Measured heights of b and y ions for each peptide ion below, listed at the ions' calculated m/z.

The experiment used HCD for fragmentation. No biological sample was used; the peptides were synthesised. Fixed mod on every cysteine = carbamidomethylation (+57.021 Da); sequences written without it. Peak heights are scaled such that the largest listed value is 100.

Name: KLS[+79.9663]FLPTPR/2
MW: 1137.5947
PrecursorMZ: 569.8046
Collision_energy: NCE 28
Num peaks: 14
175.12 7 y1
235.64 1 y4^2+
242.19 55 b2
272.17 12 y2
373.22 4 y3
409.18 3 b3
470.27 100 y4
556.25 2 b4
583.36 29 y5
669.34 12 b5
730.42 56 y6
867.44 5 b7
897.42 29 y7
1010.51 7 y8

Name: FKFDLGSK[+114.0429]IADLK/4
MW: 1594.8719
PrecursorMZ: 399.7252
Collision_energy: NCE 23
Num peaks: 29
147.11 26 y1
223.63 3 y4^2+
260.20 100 y2
269.64 30 b4^2+
276.17 14 b2
280.18 5 y5^2+
296.84 3 y7^3+
315.85 2 y8^3+
326.18 13 b5^2+
346.52 4 b8^3+
354.69 4 b6^2+
375.22 34 y3
398.21 3 b7^2+
401.25 17 y6^2+
423.24 2 b3
440.91 2 y11^3+
444.76 55 y7^2+
446.26 91 y4
473.27 60 y8^2+
483.61 5 y12^3+
519.27 22 b8^2+
529.81 4 y9^2+
538.27 73 b4
559.34 45 y5
575.82 6 b9^2+
651.35 17 b5
708.37 8 b6
795.40 4 b7
801.48 2 y6

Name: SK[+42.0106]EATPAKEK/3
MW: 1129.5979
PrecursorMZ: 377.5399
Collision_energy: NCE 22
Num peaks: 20
147.11 7 y1
258.14 52 b2
276.16 5 y2
280.14 8 b5^2+
286.67 96 y5^2+
337.20 12 y6^2+
372.72 8 y7^2+
387.19 23 b3
404.25 11 y3
428.23 83 b8^2+
437.24 53 y8^2+
458.22 40 b4
475.29 24 y4
492.75 3 b9^2+
522.29 23 y9^2+
559.27 13 b5
572.34 100 y5
673.39 7 y6
727.36 3 b7
744.43 4 y7

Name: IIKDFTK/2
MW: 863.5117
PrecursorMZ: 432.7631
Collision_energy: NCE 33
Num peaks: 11
147.11 32 y1
227.18 8 b2
248.16 16 y2
319.68 3 y5^2+
376.22 9 y6^2+
395.23 30 y3
470.30 4 b4
510.26 47 y4
638.35 100 y5
718.41 4 b6
751.43 49 y6

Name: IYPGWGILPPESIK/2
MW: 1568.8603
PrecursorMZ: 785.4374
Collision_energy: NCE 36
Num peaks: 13
147.11 6 y1
277.15 3 b2
347.23 5 y3
477.29 1 y9^2+
573.32 12 y5
647.36 2 y12^2+
670.38 100 y6
783.46 21 y7
896.55 3 y8
953.57 17 y9
1139.65 4 y10
1196.67 6 y11
1293.72 3 y12

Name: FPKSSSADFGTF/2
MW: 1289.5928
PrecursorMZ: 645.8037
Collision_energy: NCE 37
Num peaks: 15
166.09 100 y1
245.13 15 b2
267.13 45 y2
324.16 2 y3
373.22 14 b3
410.70 10 b8^2+
460.26 9 b4
547.29 4 b5
563.26 3 b11^2+
634.32 5 b6
705.36 14 b7
820.38 69 b8
967.45 10 b9
1024.47 18 b10
1125.52 4 b11

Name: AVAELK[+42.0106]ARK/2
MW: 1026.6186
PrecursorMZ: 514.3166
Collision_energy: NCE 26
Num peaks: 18
147.11 5 y1
171.11 39 b2
242.15 13 b3
303.21 3 y2
329.22 4 y5^2+
371.19 9 b4
374.25 10 y3
393.75 10 y6^2+
429.26 100 y7^2+
441.26 3 b8^2+
478.80 17 y8^2+
484.28 4 b5
544.36 21 y4
654.38 2 b6
657.44 28 y5
786.48 25 y6
857.52 76 y7
881.52 6 b8

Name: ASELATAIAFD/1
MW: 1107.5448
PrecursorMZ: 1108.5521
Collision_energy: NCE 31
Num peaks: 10
159.08 10 b2
281.11 22 y2
288.12 40 b3
352.15 10 y3
401.20 67 b4
472.24 88 b5
573.29 70 b6
644.33 100 b7
757.41 35 b8
828.45 18 b9

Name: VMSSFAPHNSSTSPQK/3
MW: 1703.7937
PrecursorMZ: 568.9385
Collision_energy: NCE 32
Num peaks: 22
147.11 12 y1
231.12 31 b2
275.17 3 y2
318.15 4 b3
372.22 31 y3
459.26 8 y4
493.24 29 y9^2+
541.76 100 y10^2+
560.30 4 y5
577.28 22 y11^2+
647.34 6 y6
650.82 15 y12^2+
694.33 18 y13^2+
720.34 4 b7
734.37 13 y7
737.85 91 y14^2+
803.37 21 y15^2+
848.41 23 y8
985.47 11 y9
1082.52 59 y10
1153.56 7 y11
1300.63 2 y12

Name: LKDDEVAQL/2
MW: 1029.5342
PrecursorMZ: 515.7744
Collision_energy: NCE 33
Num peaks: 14
132.10 79 y1
242.19 16 b2
260.16 25 y2
301.15 4 b5^2+
331.20 7 y3
350.68 6 b6^2+
357.21 13 b3
386.20 5 b7^2+
472.24 20 b4
601.28 58 b5
700.35 100 b6
771.39 63 b7
899.45 23 b8
917.46 4 y8